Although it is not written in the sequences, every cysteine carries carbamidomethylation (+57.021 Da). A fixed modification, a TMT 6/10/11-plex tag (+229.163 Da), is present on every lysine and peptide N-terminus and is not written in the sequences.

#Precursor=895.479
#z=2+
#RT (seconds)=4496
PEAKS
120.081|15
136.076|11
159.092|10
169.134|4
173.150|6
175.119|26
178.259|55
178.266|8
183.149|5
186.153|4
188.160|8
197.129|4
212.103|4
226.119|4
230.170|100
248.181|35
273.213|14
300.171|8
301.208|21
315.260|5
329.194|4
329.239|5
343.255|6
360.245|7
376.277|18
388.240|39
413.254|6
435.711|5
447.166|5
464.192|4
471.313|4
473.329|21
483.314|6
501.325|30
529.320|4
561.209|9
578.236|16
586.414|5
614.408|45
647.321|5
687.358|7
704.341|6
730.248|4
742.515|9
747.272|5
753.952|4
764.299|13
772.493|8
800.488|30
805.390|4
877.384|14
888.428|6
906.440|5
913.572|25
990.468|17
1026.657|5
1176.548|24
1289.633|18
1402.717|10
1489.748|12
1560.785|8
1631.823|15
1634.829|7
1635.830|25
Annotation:
imm(W)	159.092
y1	175.119
intact tag	230.170
a1	273.213
int(LW)	300.171
b1	301.208
a2	360.245
b2	388.240
int(ILW)	413.254
y3-NH3	447.166
y3	464.192
a3	473.329
b3-H2O	483.314
b3	501.325
y4-NH3	561.209
y4	578.236
a4	586.414
b4	614.408
y6-NH3	747.272
y6	764.299
a5	772.493
b5	800.488
y7	877.384
b6	913.572
y8	990.468
b7	1026.657
y9	1176.548
y10	1289.633
y11	1402.717
y12	1489.748
Candidate sequences:
- ASILWLIGENCER - confident
Mods: only the fixed ones; Chemical formula: C76[13C]4H129N20[15N]O23S; Theoretical neutral mass: 1788.9395 Da; Matched intensity: 63%; Backbone bonds with an ion: 10 of 12; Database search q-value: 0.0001; Source protein: AP-3 complex subunit beta (Ap3b1, G3H316); Residues: 496-508; Species: Cricetulus griseus; Order not shown by the fragments: G8-E9, C11-E12

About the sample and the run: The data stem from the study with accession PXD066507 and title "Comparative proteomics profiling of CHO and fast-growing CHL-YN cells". The sample comes from Cricetulus griseus. Conditions of this sample: tmt channels: CHO-K1-IgG cells, CHL-YN-IgG cells, lung tissue (triplicates); fraction: 24. The sample was digested using trypsin. Data were collected with HCD fragmentation on Orbitrap Fusion Lumos.